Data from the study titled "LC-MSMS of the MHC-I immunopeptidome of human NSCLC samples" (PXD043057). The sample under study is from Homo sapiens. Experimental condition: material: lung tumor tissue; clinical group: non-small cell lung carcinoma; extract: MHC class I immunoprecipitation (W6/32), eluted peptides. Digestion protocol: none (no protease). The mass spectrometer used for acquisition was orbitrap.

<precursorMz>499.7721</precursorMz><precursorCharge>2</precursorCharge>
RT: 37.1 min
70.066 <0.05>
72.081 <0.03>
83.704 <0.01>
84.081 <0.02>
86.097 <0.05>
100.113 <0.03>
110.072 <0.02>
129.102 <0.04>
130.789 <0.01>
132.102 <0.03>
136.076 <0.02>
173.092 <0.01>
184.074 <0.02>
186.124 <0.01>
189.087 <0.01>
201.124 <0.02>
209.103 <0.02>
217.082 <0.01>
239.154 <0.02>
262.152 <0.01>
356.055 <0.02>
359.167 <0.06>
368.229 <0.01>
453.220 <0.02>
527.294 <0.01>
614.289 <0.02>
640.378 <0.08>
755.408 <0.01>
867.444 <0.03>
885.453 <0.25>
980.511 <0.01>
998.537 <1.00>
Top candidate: SRDPSAPRL (near certain)
Chemical formula: C41H71N15O14
Precursor error: -0.8 ppm
Bond coverage: 4 of 8
Protein's organism: Homo sapiens
Order taken from the database: S1-R2, P4-A6, P7-R8
Marked peaks:
70.066 <0.05> <imm. P>
72.081 <0.03> <none>
83.704 <0.01> <none>
84.081 <0.02> <none>
86.097 <0.05> <imm. L/I>
100.113 <0.03> <none>
110.072 <0.02> <none>
129.102 <0.04> <none>
130.789 <0.01> <none>
132.102 <0.03> <y1>
136.076 <0.02> <none>
173.092 <0.01> <none>
184.074 <0.02> <none>
186.124 <0.01> <none>
189.087 <0.01> <none>
201.124 <0.02> <none>
209.103 <0.02> <none>
217.082 <0.01> <none>
239.154 <0.02> <none>
262.152 <0.01> <none>
356.055 <0.02> <none>
359.167 <0.06> <b3>
368.229 <0.01> <y3-17>
453.220 <0.02> <none>
527.294 <0.01> <none>
614.289 <0.02> <b6>
640.378 <0.08> <y6>
755.408 <0.01> <y7>
867.444 <0.03> <b8>
885.453 <0.25> <none>
980.511 <0.01> <none>
998.537 <1.00> <prec>